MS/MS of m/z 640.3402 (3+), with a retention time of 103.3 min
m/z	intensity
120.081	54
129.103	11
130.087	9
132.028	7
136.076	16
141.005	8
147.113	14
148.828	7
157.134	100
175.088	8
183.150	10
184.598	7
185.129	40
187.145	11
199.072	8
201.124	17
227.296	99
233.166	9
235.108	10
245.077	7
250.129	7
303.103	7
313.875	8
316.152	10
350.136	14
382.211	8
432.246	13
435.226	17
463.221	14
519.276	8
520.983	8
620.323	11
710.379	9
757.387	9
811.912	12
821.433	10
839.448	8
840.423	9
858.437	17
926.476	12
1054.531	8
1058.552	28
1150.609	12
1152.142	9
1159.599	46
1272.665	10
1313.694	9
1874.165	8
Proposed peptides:
#1 AIISDFITSLTHTSPTSK - 99%
Formula: C85H139N21O29
Calculated mass: 1918.0048 Da
Precursor error: -3.1 ppm
Intensity explained: 55%
Cleavages seen: 10 of 17
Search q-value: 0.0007
Neutral mass: 1917.999 Da
Assigned peaks: 120.081 F immonium | 129.103 y1-H2O | 130.087 y1-NH3 | 147.113 y1 | 157.134 a2 | 185.129 b2 | 201.124 internal IS | 316.152 internal ISD | 350.136 internal SDF | 432.246 y4 | 463.221 internal ISDF | 519.276 y5 | 620.323 y6 | 710.379 y13(2+) | 757.387 y7 | 840.423 y8-H2O | 858.437 y8 | 1058.552 y10 | 1159.599 y11

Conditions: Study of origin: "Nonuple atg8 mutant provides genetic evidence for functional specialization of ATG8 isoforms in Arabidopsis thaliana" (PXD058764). organism=Arabidopsis thaliana. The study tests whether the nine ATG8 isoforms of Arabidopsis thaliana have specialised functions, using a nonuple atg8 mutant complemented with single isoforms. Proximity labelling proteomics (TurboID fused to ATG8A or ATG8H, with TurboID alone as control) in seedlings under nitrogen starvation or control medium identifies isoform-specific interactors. Conditions of this sample: strain: Col-0; material: seedlings, 7-day-old; extract: streptavidin pull-down of biotinylated proteins, on-bead trypsin digest. Protein cleavage by trypsin. Instrument: Orbitrap Exploris 480 (fragmentation by HCD).